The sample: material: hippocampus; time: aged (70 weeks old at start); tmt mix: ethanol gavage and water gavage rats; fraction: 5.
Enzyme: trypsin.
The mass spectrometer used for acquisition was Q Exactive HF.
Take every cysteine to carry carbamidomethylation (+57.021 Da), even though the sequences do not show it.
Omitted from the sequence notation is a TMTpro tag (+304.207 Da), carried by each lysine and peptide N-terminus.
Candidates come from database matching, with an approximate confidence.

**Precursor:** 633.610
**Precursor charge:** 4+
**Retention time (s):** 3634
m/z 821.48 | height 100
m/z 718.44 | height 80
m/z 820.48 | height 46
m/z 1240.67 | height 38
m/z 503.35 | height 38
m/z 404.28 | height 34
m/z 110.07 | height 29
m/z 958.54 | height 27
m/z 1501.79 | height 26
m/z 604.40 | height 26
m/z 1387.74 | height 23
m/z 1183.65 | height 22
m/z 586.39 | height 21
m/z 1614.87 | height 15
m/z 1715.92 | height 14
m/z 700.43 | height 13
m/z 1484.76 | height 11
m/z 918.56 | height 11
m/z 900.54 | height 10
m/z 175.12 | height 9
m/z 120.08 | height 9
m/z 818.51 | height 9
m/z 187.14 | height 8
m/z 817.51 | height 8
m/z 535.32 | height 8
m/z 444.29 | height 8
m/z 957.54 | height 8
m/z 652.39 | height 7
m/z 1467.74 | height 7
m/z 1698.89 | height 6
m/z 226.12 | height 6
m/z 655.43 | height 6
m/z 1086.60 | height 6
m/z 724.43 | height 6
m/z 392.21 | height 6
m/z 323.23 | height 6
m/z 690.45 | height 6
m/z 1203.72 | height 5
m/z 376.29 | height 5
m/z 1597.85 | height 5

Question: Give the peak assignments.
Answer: y1 +R = 175.12, y4 +GVL = 444.29, y6 +AH = 652.39, y8 +PA = 820.48, y9 +H = 957.54, b1 +V = 404.28, b2 +V = 503.35, b3 +T = 604.40, b4 +N = 718.44, b5 +V = 817.51, b6 +T = 918.56, b3-H2O = 586.39, b4-H2O = 700.43, b6-H2O = 900.54, a1 = 376.29, a4 = 690.45, PQ internal = 226.12, imm. H = 110.07, imm. F = 120.08, b5+i = 818.51

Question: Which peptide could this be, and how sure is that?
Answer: VVTNVTLNFGPQHPAAHGVLR
ID confidence: 0.99
Not ruled out: none found

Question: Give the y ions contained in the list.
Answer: y1, y4, y6, y8 and y9.